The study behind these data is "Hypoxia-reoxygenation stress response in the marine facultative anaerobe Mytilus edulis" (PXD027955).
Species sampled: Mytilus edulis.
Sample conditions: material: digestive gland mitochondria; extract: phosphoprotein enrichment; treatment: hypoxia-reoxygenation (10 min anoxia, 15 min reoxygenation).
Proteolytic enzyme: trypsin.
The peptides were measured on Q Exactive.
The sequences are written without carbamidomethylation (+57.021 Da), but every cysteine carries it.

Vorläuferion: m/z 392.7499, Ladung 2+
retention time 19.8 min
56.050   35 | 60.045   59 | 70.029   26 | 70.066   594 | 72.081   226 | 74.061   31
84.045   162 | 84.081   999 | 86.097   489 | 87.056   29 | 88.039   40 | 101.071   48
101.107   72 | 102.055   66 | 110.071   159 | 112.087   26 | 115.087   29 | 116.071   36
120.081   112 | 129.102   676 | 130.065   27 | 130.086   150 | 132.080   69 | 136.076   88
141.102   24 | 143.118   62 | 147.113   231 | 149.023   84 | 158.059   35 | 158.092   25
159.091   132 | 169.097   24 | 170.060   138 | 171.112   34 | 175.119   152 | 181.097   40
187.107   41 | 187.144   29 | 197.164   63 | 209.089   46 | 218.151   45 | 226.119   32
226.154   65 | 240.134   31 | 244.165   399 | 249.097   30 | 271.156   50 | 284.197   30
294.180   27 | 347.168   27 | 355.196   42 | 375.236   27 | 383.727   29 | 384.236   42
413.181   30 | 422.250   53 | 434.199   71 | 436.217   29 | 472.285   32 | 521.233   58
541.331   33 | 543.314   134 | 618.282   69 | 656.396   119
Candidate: KLGLEPK
Conf.: strong
Modifications: none; Calculated mass: 783.4854 Da; Precursor mass error: -0.2 ppm; Matched intensity: 62%; Protein match: 3-hydroxyisobutyrate dehydrogenase (MEDL_69258, A0A8S3VNM0); Position in protein: 197-203; Species: Mytilus edulis; Order not fixed by the main ion series: G3-E5
Peak assignments: 147.113 is y(1), 244.165 is y(2), 543.314 is y(5), 656.396 is y(6), 541.331 is b(5), 129.102 is y(1)-H2O, 130.086 is y(1)-NH3, 226.154 is y(2)-H2O, 355.196 is y(3)-H2O, 101.107 is a(1), 384.236 is p-NH3++, 284.197 is internal LGL, 70.066 is Imm-P, 84.045 is Imm-E-H2O, 84.081 is Imm-K-NH3, 86.097 is Imm-L/I, 102.055 is Imm-E